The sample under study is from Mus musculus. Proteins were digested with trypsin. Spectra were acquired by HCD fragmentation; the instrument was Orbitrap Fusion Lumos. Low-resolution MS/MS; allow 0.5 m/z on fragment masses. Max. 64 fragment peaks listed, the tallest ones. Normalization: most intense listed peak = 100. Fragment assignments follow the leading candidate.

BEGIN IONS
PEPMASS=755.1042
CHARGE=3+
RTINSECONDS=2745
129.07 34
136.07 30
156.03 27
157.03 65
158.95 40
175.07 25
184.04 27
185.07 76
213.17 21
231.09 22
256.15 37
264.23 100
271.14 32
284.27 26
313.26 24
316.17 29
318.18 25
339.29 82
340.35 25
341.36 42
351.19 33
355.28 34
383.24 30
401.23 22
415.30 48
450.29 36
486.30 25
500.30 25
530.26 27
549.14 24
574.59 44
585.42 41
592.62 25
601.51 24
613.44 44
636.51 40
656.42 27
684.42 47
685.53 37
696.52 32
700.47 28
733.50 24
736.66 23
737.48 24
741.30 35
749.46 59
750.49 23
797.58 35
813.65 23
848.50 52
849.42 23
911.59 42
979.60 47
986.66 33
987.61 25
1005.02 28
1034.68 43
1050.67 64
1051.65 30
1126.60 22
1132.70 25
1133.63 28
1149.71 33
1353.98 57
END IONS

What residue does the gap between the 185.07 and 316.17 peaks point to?
That is a gap of 131.10, so it matches methionine (M) (residue mass 131.04).

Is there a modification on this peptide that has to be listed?
Yes, report oxidation on M21.

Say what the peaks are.
185.07  b2
1050.67  y10
749.46  y7
848.50  y8
415.30  b4
979.60  y9
684.42  b7
585.42  b6
636.51  y6
450.29  y4
797.58  b8
129.07  y1-18
351.19  y3
1149.71  y11
1051.65  y10 M+1
316.17  b3
1132.70  y11-17
549.14  b11-18(2+)
750.49  y7 M+1
849.42  y8 M+1

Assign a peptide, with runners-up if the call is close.
1. ALMVVAVLLGFVAMVLSVVGM[Oxidation]K | 99%